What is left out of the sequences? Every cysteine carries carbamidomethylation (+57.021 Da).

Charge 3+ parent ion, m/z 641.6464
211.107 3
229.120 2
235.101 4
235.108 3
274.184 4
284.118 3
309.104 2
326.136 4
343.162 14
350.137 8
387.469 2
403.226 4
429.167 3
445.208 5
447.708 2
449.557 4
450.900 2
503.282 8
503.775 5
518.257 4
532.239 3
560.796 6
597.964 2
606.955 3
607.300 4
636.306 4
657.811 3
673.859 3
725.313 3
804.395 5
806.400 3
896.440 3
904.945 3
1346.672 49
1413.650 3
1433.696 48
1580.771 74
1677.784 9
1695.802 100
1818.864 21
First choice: NLDFSPEDLAFRDEVR - 99%
PTMs: none; Theoretical neutral mass: 1921.9170 Da; Explained intensity: 81%; Source protein: Acyl-CoA dehydrogenase (CCNA_01368, A0A0H3C7R5); Position in protein: 2-17; Protein's organism: Caulobacter vibrioides; Measured neutral mass: 1921.917 Da; Stretches of unproven order: P6-E7, L9-R12, V15-R16
Peak identities:
b(2)-NH3	211.107
int. LD	229.120
int. FS	235.108
y(2)	274.184
b(3)-NH3	326.136
b(3)	343.162
int. DFS	350.137
y(3)	403.226
y(8)²⁺	503.282
y(4)	518.257
y(9)²⁺	560.796
y(6)-NH3	804.395
y(15)-NH3²⁺	896.440
y(15)²⁺	904.945
y(11)	1346.672
y(12)	1433.696
y(13)	1580.771
y(14)-H2O	1677.784
y(14)	1695.802

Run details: organism=Caulobacter vibrioides NA1000. The sample: strain: NA1000; material: whole cells. Digestion: trypsin. Data were collected on timsTOF Pro.